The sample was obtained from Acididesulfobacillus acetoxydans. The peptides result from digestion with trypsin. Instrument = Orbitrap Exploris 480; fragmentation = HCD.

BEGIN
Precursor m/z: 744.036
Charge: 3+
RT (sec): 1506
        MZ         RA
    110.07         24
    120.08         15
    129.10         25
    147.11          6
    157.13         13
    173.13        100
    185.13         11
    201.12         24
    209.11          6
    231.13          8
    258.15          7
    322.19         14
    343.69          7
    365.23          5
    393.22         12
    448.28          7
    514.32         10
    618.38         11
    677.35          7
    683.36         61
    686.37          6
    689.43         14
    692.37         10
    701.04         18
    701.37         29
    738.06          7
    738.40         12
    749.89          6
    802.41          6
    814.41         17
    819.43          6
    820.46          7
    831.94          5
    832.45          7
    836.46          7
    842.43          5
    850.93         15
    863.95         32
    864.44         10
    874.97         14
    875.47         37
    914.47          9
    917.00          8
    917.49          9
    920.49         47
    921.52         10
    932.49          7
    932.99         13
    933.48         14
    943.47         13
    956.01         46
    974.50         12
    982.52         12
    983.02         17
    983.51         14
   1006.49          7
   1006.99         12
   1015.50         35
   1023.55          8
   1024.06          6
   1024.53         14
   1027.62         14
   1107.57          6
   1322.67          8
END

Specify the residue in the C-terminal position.
Lysine, symbol K.

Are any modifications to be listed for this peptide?
Yes; oxidation on M10.

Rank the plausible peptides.
1) SLGSANPHNM[Oxidation]VNATMAGLTSLK	0.85
2) other	0.15

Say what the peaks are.
110.07	immonium H
129.10	y(1)-H2O
147.11	y(1)
173.13	a(2)
201.12	b(2)
258.15	b(3)
448.28	y(4)
618.38	y(6)
689.43	y(7)
802.41	y(15)++
820.46	y(8)
842.43	y(16)-NH3++
850.93	y(16)++
921.52	y(9)
943.47	y(18)++
983.51	y(20)-CH4SO++
1006.49	y(20)-H2O++
1006.99	y(20)-NH3++
1015.50	y(20)++

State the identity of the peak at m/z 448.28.
The annotation at m/z 448.28 is y(4), which stands for the last 4 residues (TSLK), charge 1+.